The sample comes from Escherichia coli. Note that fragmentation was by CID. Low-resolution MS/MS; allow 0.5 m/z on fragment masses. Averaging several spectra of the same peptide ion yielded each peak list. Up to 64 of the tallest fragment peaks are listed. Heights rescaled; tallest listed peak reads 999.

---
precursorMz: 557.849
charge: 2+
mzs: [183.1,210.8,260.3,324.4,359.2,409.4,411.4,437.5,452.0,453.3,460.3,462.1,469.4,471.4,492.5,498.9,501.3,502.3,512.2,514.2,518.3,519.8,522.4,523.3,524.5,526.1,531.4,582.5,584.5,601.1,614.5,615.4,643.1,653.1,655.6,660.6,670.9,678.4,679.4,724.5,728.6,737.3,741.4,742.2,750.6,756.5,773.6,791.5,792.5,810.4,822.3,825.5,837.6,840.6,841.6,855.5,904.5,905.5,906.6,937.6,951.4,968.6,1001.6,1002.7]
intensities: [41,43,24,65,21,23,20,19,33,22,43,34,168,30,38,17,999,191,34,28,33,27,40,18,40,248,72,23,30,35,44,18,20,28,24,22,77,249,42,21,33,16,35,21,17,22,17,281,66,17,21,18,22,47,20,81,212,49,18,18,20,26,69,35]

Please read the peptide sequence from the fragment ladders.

The precursor has m/z 557.849 and charge 2+, which gives a neutral mass of 1113.683 Da.

Starting from water plus a proton (19.018), the y series reads from the C-terminus:
y2 260.3: +241.3 = a gap consistent with K/Q + L/I
y3 359.2: +98.9 = V
y4 460.3: +101.1 = T
y5 531.4: +71.1 = A
y6 678.4: +147.0 = perhaps F, or M(+15.99)
y7 791.5: +113.1 = L/I
y8 904.5: +113.0 = L/I
y9 1001.6: +97.1 = P
Mass difference, last y ion to MH+: 113.1 = L/I

With a proton (1.007) as the starting point, the b ladder from the N-terminus reads:
b ion 756.5: +755.5 = a stretch that the mass alone does not identify
b ion 855.5: +99.0 = V
b ion 968.6: +113.1 = L/I
From the last b ion up to MH+ less water: 128.1 = K/Q

The steps fix LPLL<gap 147.0>ATVL(K/Q), where a mass stands for residues that they leave open. Read L as L or I.

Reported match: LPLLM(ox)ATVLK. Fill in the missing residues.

147.0: M(ox), 147.035 by calculation
Total: 1113.683 Da calculated, 1113.683 Da from the precursor.

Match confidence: 99%
Fragment ions:
m/z 183.1: a2
m/z 260.3: y2
m/z 359.2: y3
m/z 409.4: a4
m/z 460.3: y4
m/z 501.3: y9^2+
m/z 531.4: y5
m/z 678.4: y6
m/z 679.4: y6 M+1
m/z 756.5: b7
m/z 791.5: y7
m/z 792.5: y7 M+1
m/z 855.5: b8
m/z 904.5: y8
m/z 905.5: y8 M+1
m/z 968.6: b9
m/z 1001.6: y9
m/z 1002.7: y9 M+1